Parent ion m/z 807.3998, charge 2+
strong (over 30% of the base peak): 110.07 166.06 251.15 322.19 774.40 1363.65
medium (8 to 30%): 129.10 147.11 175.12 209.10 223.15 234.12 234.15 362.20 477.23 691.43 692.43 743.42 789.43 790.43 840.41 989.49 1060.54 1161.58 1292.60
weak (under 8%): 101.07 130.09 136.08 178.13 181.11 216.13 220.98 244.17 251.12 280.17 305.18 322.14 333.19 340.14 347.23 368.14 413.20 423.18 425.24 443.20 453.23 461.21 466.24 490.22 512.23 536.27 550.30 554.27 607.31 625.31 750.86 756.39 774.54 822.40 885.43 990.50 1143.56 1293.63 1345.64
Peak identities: {"251.15": "b2", "322.19": "b3", "774.40": "y8", "1363.65": "y14", "110.07": "imm. H", "223.15": "a2", "362.20": "y4", "1161.58": "y12", "1292.60": "y13", "129.10": "y1-H2O", "989.49": "y10", "209.10": "HA internal", "147.11": "y1", "234.15": "y2", "1060.54": "y11", "477.23": "y5", "840.41": "b8", "413.20": "PTVD internal", "453.23": "b4", "885.43": "y9-NH3", "625.31": "b6", "554.27": "b5", "536.27": "b5-H2O", "340.14": "HAM internal", "756.39": "y8-H2O", "1345.64": "y14-H2O", "130.09": "y1-NH3", "750.86": "y15 2+", "822.40": "b8-H2O", "305.18": "y3", "607.31": "b6-H2O", "1143.56": "y12-H2O", "216.13": "y2-H2O", "101.07": "imm. Q"}
Ranking:
#1 IHAMTASQPTVDGASK, probability 99%
PTMs: none
Formula: C67H112N20O24S
Precursor error: -1.8 ppm
Intensity explained: 71%
Backbone bonds with an ion: 12 of 15
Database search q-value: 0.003
Peptide ends: one end was not made by the enzyme
Order taken from the database: S7-Q8, P9-V11

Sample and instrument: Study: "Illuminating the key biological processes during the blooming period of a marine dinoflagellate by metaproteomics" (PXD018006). The sample comes from Prorocentrum donghaiense. Conditions of this sample: material: cells (field phytoplankton); setting: coastal sea, dinoflagellate bloom area; extract: tryptic peptides, high-pH reversed-phase fraction. Peptides were generated by digestion with trypsin. Data were collected with HCD fragmentation on Q Exactive HF.